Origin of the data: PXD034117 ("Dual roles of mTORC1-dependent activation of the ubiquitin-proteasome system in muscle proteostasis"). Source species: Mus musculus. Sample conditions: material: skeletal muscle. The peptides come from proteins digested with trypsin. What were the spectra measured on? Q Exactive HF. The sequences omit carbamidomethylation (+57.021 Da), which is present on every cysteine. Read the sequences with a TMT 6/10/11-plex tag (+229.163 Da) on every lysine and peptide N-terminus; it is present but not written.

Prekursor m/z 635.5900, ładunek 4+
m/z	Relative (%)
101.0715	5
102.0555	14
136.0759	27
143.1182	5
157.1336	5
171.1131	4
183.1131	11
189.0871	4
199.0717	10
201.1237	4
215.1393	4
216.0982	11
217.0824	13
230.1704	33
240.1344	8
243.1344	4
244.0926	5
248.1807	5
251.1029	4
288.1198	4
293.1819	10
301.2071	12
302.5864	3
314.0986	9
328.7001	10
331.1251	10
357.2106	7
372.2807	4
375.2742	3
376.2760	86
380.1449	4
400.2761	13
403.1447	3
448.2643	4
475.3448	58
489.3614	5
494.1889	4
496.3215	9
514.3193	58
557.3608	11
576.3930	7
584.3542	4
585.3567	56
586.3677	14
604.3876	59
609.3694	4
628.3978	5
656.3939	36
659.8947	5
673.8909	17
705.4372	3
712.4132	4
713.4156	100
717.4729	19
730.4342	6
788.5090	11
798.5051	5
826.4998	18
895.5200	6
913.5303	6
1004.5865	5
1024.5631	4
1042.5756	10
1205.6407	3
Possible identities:
1. AVNAAGLSEYSQDSEAIEVK | confident
PTMs: only the fixed ones
Molecular formula: C104[13C]8H181N25[15N]2O39
Theoretical neutral mass: 2538.3219 Da
Matched intensity: 84%
Cleavages seen: 16 of 19
From protein: Myomesin-1 (Myom1, Q62234)
Position in protein: 793-812
Measured neutral mass: 2538.331 Da
Order taken from the database: S11-D13, S14-E15
Annotated peaks: 101.07 = immonium Q, 102.06 = immonium E, 136.08 = immonium Y, 143.12 = internal GL-CO, 171.11 = internal GL, 183.11 = internal LS-H2O, 189.09 = internal SE-CO, 199.07 = internal SE-H2O, 201.12 = internal LS, 215.14 = internal IE-CO, 216.10 = internal SQ, 217.08 = internal SE, 230.17 = tag ion, 243.13 = internal IE, 244.09 = internal QD, 251.10 = internal YS, 288.12 = internal SEA, 301.21 = b1+, 331.13 = internal SQD, 372.28 = a2+, 376.28 = y1+, 380.14 = internal SEY, 400.28 = b2+, 403.14 = internal DSEA, 475.34 = y2+, 494.19 = internal YSQD, 514.32 = b3+, 557.36 = a4+, 585.36 = b4+, 604.39 = y3+, 628.40 = a5+, 656.39 = b5+, 713.42 = b6+, 717.47 = y4+, 788.51 = y5+, 798.51 = a7+, 826.50 = b7+, 895.52 = b8-H2O+, 913.53 = b8+, 1004.59 = y7+, 1024.56 = b9-H2O+, 1042.58 = b9+, 1205.64 = b10+